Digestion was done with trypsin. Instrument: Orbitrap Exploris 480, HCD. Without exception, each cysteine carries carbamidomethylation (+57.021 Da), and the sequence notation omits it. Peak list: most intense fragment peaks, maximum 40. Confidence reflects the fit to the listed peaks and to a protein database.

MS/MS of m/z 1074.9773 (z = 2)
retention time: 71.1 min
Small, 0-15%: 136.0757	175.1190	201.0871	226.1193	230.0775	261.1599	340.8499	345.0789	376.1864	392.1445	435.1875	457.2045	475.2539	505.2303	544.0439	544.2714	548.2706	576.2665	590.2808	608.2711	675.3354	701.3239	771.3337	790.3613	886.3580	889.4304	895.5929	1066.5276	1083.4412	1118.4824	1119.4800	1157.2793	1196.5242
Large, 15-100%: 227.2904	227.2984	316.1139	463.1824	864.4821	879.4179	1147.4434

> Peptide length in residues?
Residue count: 18.

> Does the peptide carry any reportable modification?
Yes, it has oxidation on M11 and oxidation on M15.

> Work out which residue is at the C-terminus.
That is lysine (K).

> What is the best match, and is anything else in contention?
AEDFIVDVINM(+15.99)DYGM(+15.99)QEK
How sure: firm, 99%

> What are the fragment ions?
463.1824 b4, 316.1139 b3, 1147.4434 y9, 435.1875 a4, 576.2665 b5, 608.2711 y5, 376.1864 internal DFI, 1196.5242 y10-CH4SO, 771.3337 y6, 1083.4412 y9-CH4SO, 675.3354 b6, 136.0757 imm Y, 889.4304 b8, 548.2706 a5, 201.0871 b2, 544.2714 y5-CH4SO, 475.2539 internal DFIV, 790.3613 b7, 505.2303 internal EDFI, 886.3580 y7, 392.1445 internal EDF

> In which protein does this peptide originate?
Deoxynucleoside triphosphate triphosphohydrolase SAMHD1 (SAMHD1, Q9Y3Z3), residues 495 to 512.

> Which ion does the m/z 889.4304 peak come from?
That peak, m/z 889.4304, is b8: the first 8 residues (AEDFIVDV), charge 1+.